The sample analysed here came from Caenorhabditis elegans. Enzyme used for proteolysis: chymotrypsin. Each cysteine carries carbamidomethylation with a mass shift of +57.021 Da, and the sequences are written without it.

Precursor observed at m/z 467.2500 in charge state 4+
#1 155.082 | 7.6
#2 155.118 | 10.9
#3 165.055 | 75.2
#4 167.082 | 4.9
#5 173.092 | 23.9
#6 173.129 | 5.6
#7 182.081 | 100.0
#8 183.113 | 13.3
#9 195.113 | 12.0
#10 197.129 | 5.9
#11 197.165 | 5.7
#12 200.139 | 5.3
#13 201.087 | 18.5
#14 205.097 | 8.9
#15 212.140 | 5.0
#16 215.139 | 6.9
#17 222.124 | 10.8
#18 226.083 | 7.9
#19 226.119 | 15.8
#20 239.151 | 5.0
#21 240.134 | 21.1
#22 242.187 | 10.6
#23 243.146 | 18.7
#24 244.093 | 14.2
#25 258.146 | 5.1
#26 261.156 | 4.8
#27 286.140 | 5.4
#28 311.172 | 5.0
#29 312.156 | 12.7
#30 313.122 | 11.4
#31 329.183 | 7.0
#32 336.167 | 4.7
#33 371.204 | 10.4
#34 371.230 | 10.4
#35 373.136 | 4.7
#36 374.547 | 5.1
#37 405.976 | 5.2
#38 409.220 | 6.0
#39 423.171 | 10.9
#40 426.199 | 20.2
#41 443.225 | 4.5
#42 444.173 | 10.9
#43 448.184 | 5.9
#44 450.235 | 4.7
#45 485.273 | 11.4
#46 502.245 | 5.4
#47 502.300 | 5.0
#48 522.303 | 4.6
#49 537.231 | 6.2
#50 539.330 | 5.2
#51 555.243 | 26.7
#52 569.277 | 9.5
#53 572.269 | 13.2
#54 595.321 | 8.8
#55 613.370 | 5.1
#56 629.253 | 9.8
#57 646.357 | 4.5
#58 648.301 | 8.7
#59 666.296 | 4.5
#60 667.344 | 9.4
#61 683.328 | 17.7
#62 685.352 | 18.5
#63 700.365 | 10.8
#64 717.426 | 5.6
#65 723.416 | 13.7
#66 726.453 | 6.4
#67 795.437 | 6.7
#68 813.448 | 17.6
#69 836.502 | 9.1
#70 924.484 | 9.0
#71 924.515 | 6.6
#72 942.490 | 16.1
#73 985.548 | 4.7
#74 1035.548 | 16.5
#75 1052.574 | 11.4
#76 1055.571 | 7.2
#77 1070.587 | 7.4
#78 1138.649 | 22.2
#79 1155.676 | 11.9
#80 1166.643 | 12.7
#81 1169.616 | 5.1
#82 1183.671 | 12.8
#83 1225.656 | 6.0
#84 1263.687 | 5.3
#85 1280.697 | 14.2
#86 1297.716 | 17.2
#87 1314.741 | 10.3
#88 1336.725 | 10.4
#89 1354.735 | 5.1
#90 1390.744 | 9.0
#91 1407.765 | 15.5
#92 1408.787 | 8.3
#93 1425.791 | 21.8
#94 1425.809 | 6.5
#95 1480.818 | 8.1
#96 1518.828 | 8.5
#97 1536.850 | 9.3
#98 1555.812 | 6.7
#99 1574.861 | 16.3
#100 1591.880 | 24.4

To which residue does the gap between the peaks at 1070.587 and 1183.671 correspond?
The gap equals 113.084 and corresponds to leucine or isoleucine (L/I), which has a residue mass of 113.084.

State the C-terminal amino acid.
Y (tyrosine).

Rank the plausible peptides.
KAENEKLKEINKQMY
P(correct): 0.99

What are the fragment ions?
182.081: y1 | 183.113: b2-NH3 | 200.139: b2 | 311.172: b3-H2O | 312.156: b3-NH3 | 313.122: y2 | 329.183: b3 | 371.204: int NKQ | 371.230: int EKL | 373.136: int ENE | 423.171: y3-H2O | 426.199: b4-NH3 | 443.225: b4 | 444.173: int AENE | 485.273: int NEKL | 502.245: int NKQM | 555.243: b5-NH3 | 569.277: y4 | 572.269: b5 | 666.296: y5-NH3 | 700.365: b6 | 795.437: b7-H2O | 813.448: b7 | 924.515: b8-NH3 | 1052.574: b9-H2O | 1070.587: b9 | 1155.676: a10 | 1183.671: b10 | 1280.697: b11-NH3 | 1297.716: b11 | 1408.787: b12-NH3 | 1425.809: b12 | 1536.850: b13-NH3

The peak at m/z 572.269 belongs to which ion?
It is b5 at m/z 572.269: the first 5 residues (KAENE), charge 1+.

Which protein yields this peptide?
Pre-rRNA-processing protein pro-1 (pro-1, Q22006), residues 503 to 517.

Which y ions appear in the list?
y1, y2 and y4.

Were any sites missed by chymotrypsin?
The count is 1, after L7.